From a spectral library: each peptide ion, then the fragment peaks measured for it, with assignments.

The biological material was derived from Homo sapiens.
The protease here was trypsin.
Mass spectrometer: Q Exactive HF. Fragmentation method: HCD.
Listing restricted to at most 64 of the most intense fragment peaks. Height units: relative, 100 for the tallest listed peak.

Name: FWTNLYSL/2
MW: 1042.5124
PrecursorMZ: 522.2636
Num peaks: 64
107.049 2
119.049 5
120.081 39 immonium F
130.065 11
132.081 5
132.102 56 y1
136.075 100 immonium Y
147.091 3
159.091 21 immonium W
169.075 1
173.128 29
175.086 22
183.112 1
187.086 5
198.087 2 int. TN-H2O
200.140 6 int. NL-CO
201.123 12 y2-H2O
216.097 25 int. TN
216.117 1
219.133 64 y2
223.107 8 int. YS-CO
228.134 7 int. NL
249.160 3 int. LY-CO
251.102 10 int. YS
270.123 3 int. WT-H2O
277.153 3 int. LY
283.142 2
284.161 2
288.133 4 int. WT
300.133 2
306.160 15 a2
311.170 3 int. TNL-H2O
318.145 3
329.181 18 int. TNL
334.155 22 b2
357.154 3
364.188 5 y3-H2O
374.221 5
375.198 3
384.166 6
385.151 1
391.195 4 int. NLY
402.171 6
402.218 4
417.191 4 b3-H2O
424.202 3
431.227 2
435.204 5 b3
447.225 4
452.195 1
470.236 4
476.248 3
486.211 2
487.265 3
503.246 3
504.226 3
515.260 5 int. WTNL
531.234 6 b4-H2O
549.243 6 b4
616.329 1
617.308 4
634.328 5
645.307 4 b5-NH3
662.328 14 b5
Conf.: 0.99

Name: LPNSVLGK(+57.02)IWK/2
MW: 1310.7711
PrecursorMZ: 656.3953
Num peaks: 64
101.072 21
102.056 14
110.073 24
120.081 68
125.072 12
129.103 71 y1-H2O
130.066 25
130.087 35 y1-NH3
136.077 50
141.104 28
147.113 65 y1
159.092 93 immonium W
159.113 73 int. SV-CO
167.082 19
169.098 15 int. SV-H2O
171.114 12 int. LG
175.120 22
183.150 80 a2
184.109 18 int. PN-CO
185.166 12
186.125 21
187.109 30 int. SV
201.125 14
202.084 20 int. NS
204.136 15
211.144 36 b2
212.104 83 int. PN
216.136 19
217.083 30
226.119 35
281.126 24 int. PNS-H2O
283.143 12 int. NSV-H2O
299.136 51 int. PNS
301.153 14 int. NSV
325.190 18 b3
333.193 47 y2
339.203 15
353.185 21
356.233 31 int. LGK(+57.02)
370.212 15
380.197 25
381.181 12
394.210 17 b4-H2O
398.207 21 int. PNSV
412.221 17 b4
465.283 12
469.320 29
483.296 21 a5
493.283 12 b5-H2O
511.291 18 b5
556.315 14
570.369 18
571.373 21
590.851 16 y10-H2O^2
591.344 25 y10-NH3^2
599.853 98 y10^2
631.398 15 y4
688.416 72 y5
769.463 26
801.502 100 y6
866.515 20 b8
900.569 34 y7
987.602 61 y8
1101.645 64 y9
Conf.: 0.90